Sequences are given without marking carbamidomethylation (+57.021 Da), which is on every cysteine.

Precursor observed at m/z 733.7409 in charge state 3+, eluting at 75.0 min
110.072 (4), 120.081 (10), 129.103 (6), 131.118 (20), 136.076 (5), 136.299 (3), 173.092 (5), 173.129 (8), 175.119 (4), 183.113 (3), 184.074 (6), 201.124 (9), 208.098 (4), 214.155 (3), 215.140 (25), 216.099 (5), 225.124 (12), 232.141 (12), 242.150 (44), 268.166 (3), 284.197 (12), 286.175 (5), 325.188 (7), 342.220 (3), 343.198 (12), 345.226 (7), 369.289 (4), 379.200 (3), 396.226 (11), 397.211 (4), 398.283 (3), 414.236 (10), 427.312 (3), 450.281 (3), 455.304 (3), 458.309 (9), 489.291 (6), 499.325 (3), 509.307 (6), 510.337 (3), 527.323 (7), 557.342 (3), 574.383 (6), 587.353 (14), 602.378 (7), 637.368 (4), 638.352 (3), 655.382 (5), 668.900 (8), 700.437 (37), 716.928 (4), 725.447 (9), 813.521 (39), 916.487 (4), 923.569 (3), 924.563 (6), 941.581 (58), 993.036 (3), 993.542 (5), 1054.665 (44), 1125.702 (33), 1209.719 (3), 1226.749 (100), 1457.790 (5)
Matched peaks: 110.072 is immonium H | 129.103 is y1-H2O | 136.076 is immonium Y | 173.129 is a2 | 183.113 is b2-H2O | 201.124 is b2 | 396.226 is b4-H2O | 397.211 is b4-NH3 | 414.236 is b4 | 450.281 is y7++ | 510.337 is y4 | 1457.790 is y12
Peptide call: VTVNTNITDLNDYLLHILK
Probability correct: 0.90
Formula: C99H163N25O31
Precursor error: +2.8 ppm
Intensity explained: 10%
Backbone bonds with an ion: 5 of 18
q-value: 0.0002
Species: Danio rerio
Likely co-fragmented peptide: LQTALQIIELLGR/2 at m/z 734.45, with 175.119 is y1 | 232.141 is y2 | 242.150 is b2 | 343.198 is b3 | 345.226 is y3 | 458.309 is y4 | 813.521 is y7 | 1226.749 is y11

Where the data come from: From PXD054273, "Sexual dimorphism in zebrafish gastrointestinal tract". The sample analysed here came from Danio rerio. Sample conditions: material: gastrointestinal tract. Digestion protease: trypsin. Instrument used: Q Exactive HF. Fragmentation used: HCD.